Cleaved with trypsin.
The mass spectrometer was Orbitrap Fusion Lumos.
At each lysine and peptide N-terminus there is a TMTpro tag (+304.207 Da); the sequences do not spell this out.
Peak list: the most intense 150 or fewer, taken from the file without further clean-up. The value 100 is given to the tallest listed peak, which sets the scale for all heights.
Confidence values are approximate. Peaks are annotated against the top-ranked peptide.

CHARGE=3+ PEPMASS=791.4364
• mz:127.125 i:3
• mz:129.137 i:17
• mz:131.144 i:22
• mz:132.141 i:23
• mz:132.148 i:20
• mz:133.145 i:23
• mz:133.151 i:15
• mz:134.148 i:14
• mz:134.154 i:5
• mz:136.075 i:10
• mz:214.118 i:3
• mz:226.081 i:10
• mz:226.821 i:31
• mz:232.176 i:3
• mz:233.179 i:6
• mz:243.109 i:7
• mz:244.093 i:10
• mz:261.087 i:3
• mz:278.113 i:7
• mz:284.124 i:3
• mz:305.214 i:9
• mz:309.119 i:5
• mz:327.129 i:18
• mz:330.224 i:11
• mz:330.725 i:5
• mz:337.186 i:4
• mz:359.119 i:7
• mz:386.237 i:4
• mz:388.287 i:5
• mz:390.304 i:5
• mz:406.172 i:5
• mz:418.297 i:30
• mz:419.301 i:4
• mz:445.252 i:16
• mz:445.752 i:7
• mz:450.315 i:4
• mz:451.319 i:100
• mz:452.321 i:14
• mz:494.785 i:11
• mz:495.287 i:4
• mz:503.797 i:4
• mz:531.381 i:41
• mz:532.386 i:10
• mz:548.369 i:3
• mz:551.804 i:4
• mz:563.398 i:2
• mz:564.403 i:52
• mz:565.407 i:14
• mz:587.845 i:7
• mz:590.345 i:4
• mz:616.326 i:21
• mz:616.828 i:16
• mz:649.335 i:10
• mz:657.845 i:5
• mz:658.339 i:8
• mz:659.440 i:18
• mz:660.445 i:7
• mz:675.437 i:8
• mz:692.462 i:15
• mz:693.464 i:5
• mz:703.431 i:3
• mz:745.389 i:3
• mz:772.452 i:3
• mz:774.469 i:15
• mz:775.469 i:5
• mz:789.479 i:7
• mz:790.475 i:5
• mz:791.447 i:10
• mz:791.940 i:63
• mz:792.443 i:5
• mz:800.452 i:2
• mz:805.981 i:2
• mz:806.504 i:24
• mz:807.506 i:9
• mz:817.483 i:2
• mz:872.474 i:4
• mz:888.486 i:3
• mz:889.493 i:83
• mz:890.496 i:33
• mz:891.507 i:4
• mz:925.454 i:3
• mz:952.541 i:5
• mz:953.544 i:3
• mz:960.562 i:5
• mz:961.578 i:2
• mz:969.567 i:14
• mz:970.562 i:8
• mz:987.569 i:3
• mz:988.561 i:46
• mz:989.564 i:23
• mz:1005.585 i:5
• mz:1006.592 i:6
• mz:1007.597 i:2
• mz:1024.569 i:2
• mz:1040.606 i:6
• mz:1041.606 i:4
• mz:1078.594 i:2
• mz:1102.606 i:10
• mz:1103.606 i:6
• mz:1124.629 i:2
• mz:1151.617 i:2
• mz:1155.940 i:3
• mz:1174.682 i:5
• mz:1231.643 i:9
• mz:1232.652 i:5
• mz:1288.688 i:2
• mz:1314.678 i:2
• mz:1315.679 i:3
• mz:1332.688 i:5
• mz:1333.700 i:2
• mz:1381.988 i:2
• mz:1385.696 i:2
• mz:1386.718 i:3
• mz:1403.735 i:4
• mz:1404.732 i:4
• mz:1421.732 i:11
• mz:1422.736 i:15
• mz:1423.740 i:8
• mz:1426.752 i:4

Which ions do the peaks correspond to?
451.319  y1
564.403  y2
692.462  y3
806.504  y4
969.567  y5
1040.606  y6
418.297  b1
531.381  b2
659.440  b3
774.469  b4
889.493  b5
988.561  b6
1102.606  b7
1231.643  b8
1332.688  b9
1403.735  b10
675.437  y3-NH3
789.479  y4-NH3
952.541  y5-NH3
1124.629  y7-NH3
872.474  b5-NH3
1314.678  b9-H2O
390.304  a1
960.562  a6
214.118  int VN
243.109  int NQ
244.093  int QD
278.113  int YN
359.119  int QDD
406.172  int YNQ
136.075  Imm-Y
305.214  intact tag
127.125  tag reporter
129.137  tag reporter
131.144  tag reporter
132.141  tag reporter
132.148  tag reporter
133.145  tag reporter
133.151  tag reporter
134.148  tag reporter
134.154  tag reporter
419.301  b1 13C
452.321  y1 13C
532.386  b2 13C
565.407  y2 13C
660.445  b3 13C
693.464  y3 13C
775.469  b4 13C
807.506  y4 13C
890.496  b5 13C
953.544  y5-NH3 13C
970.562  y5 13C
989.564  b6 13C
1041.606  y6 13C
1103.606  b7 13C
1232.652  b8 13C
1315.679  b9-H2O 13C
1333.700  b9 13C
1404.732  b10 13C

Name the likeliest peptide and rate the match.
1) LIQDDVNETAYNQIK: 0.99

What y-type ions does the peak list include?
y1, y2, y3, y4, y5 and y6.

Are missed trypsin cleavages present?
None.